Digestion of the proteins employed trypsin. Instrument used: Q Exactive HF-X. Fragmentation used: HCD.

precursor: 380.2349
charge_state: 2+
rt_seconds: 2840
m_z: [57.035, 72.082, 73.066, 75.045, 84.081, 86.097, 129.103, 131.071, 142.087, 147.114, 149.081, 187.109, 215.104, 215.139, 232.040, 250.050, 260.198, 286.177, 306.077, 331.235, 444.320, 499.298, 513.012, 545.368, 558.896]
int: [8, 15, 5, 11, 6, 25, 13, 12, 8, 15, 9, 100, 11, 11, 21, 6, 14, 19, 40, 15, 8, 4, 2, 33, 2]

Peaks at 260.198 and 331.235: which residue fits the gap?
Subtraction gives 71.037, which matches the residue mass of alanine (A) (71.037).

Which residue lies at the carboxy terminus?
Lysine, symbol K.

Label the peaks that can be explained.
ion	m/z
y1 +K	147.114
y2 +L	260.198
y3 +A	331.235
y4 +L	444.320
y5 +T	545.368
b2 +DV	215.104
y1-H2O	129.103
a2	187.109
int(TL)	215.139
int(TLA)	286.177
imm. V	72.082
imm. K-NH3	84.081
imm. L/I	86.097

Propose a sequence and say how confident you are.
* DVTLALK, 0.99

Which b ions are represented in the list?
b2.

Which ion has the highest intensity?
The peak at m/z 187.109 belongs to a2, i.e. the first 2 residues (DV), charge 1+, minus CO.

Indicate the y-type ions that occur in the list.
y1, y2, y3, y4 and y5.

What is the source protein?
Heptatricopeptide repeat and RAP domain-containing protein, putative (PF3D7_0105200, Q8I289), residues 250 to 256.